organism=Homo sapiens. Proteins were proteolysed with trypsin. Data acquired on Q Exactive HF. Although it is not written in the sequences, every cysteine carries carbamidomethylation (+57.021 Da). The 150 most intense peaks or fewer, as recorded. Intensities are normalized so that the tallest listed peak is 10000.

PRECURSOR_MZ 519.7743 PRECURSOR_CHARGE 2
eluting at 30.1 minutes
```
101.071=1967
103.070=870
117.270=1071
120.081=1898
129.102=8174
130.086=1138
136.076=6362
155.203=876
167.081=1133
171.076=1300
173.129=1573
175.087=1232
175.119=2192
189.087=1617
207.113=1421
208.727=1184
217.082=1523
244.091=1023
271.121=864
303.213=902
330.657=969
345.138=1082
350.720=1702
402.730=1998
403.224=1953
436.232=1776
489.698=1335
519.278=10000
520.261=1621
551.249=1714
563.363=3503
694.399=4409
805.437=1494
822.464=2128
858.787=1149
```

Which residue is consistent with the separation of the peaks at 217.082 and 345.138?
The gap amounts to 128.056; the matching residue is glutamine (Q) at residue mass 128.059.

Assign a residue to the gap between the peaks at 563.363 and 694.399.
gap=131.036; residue=methionine (M); residue mass=131.040

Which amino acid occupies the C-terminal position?
K = lysine.

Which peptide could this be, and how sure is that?
TDQMFLRK (prob. 0.99)

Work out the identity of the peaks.
imm(Q) 101.07, imm(F) 120.08, y1-18 129.10, y1-17 130.09, a2 189.09, b2 217.08, y2 303.21, b3 345.14, y6-17(2+) 403.22, y4 563.36, y5 694.40, y6-17 805.44, y6 822.46

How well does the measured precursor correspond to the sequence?
Calculated m/z 519.7737 implies an error of +1.2 ppm.

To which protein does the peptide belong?
Protein phosphatase 1F (PPM1F, P49593), residues 238 to 245.

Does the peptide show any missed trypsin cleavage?
1 skipped, after R7.

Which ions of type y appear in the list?
y2, y4, y5 and y6.